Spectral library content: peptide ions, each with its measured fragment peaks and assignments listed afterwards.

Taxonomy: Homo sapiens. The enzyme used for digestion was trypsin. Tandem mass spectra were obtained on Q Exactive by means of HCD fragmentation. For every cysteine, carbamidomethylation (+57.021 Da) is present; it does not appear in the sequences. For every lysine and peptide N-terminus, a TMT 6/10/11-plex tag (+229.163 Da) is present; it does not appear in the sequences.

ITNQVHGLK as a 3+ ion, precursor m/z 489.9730
m/z:166.061 | y:2
m/z:173.149 | y:3
m/z:175.156 | y:5
m/z:188.160 | y:4
m/z:195.088 | y:8 | label:int(HG)
m/z:198.087 | y:2 | label:int(TN-H2O)
m/z:209.140 | y:3 | label:int(VH-CO)
m/z:213.649 | y:5
m/z:216.098 | y:3 | label:int(TN)
m/z:222.655 | y:2
m/z:226.082 | y:4
m/z:229.167 | y:2
m/z:230.158 | y:2
m/z:230.170 | y:77 | label:tag ion
m/z:237.134 | y:3 | label:int(VH)
m/z:248.181 | y:9
m/z:270.671 | y:7
m/z:279.676 | y:7
m/z:288.189 | y:5
m/z:290.161 | y:4
m/z:308.172 | y:2 | label:int(HGL)
m/z:315.259 | y:9 | label:a1
m/z:342.223 | y:28 | label:y4(2+)
m/z:343.254 | y:31 | label:b1
m/z:343.705 | y:3
m/z:358.229 | y:8
m/z:362.215 | y:4
m/z:375.275 | y:1
m/z:376.276 | y:47 | label:y1
m/z:388.254 | y:7
m/z:400.275 | y:1
m/z:416.250 | y:18
m/z:423.811 | y:1
m/z:426.291 | y:6 | label:b2-H2O
m/z:444.302 | y:21 | label:b2
m/z:461.330 | y:3
m/z:461.769 | y:5 | label:b6(2+)
m/z:473.271 | y:3
m/z:473.328 | y:12
m/z:505.297 | y:4
m/z:514.318 | y:1
m/z:526.313 | y:2
m/z:530.350 | y:4 | label:a3
m/z:540.335 | y:4 | label:b3-H2O
m/z:545.378 | y:3
m/z:546.381 | y:100 | label:y3
m/z:546.426 | y:1
m/z:556.367 | y:1
m/z:558.345 | y:44 | label:b3
m/z:575.371 | y:29
m/z:620.397 | y:4
m/z:656.390 | y:1
m/z:658.409 | y:27 | label:a4
m/z:669.378 | y:3 | label:b4-NH3
m/z:683.440 | y:34 | label:y4
m/z:685.403 | y:4
m/z:686.404 | y:75 | label:b4
m/z:740.452 | y:3
m/z:757.477 | y:10 | label:a5
m/z:768.447 | y:3 | label:b5-NH3
m/z:782.510 | y:4 | label:y5
m/z:785.471 | y:25 | label:b5
m/z:820.492 | y:4
m/z:823.500 | y:4
Certainty: 99%

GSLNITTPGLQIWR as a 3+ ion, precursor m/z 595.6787
m/z:136.076 | y:3
m/z:155.082 | y:9 | label:int(PG)
m/z:158.092 | y:2 | label:y1-NH3
m/z:159.092 | y:3 | label:Imm-W
m/z:175.119 | y:10 | label:y1
m/z:185.092 | y:12
m/z:187.124 | y:3
m/z:197.129 | y:2
m/z:230.170 | y:7 | label:tag ion
m/z:242.150 | y:3 | label:int(LQ)
m/z:248.181 | y:2
m/z:263.069 | y:2
m/z:268.166 | y:5 | label:int(PGL)
m/z:285.193 | y:3
m/z:287.191 | y:4 | label:b1
m/z:299.172 | y:6 | label:int(GLQ)
m/z:344.172 | y:6 | label:y2-NH3
m/z:346.229 | y:4 | label:a2
m/z:361.198 | y:4 | label:y2
m/z:368.230 | y:4
m/z:374.224 | y:20 | label:b2
m/z:376.276 | y:8
m/z:390.726 | y:5
m/z:396.224 | y:14 | label:int(PGLQ)
m/z:399.733 | y:3
m/z:400.721 | y:3
m/z:430.287 | y:2
m/z:435.254 | y:5 | label:y7(2+)
m/z:449.764 | y:2
m/z:459.313 | y:6 | label:a3
m/z:474.282 | y:7 | label:y3
m/z:481.314 | y:2
m/z:487.308 | y:26 | label:b3
m/z:489.360 | y:5
m/z:504.334 | y:2
m/z:509.309 | y:5 | label:int(PGLQI)
m/z:531.336 | y:3
m/z:556.330 | y:2
m/z:560.398 | y:7
m/z:573.356 | y:11 | label:a4
m/z:583.341 | y:2 | label:b4-H2O
m/z:585.314 | y:2 | label:y4-NH3
m/z:600.349 | y:3
m/z:601.351 | y:100 | label:b4
m/z:686.441 | y:10 | label:a5
m/z:714.437 | y:11 | label:b5
m/z:715.431 | y:7 | label:y5
m/z:723.460 | y:5
m/z:749.408 | y:2
m/z:771.456 | y:3
m/z:772.448 | y:20 | label:y6
m/z:797.474 | y:10 | label:b6-H2O
m/z:800.435 | y:4
m/z:815.484 | y:4 | label:b6
m/z:822.529 | y:2
m/z:852.475 | y:3 | label:y7-NH3
m/z:864.435 | y:7
m/z:869.500 | y:53 | label:y7
m/z:898.520 | y:3 | label:b7-H2O
m/z:899.513 | y:2 | label:b7-NH3
m/z:926.521 | y:4
m/z:970.547 | y:7 | label:y8
m/z:1035.578 | y:3
m/z:1071.597 | y:5 | label:y9
Certainty: 99%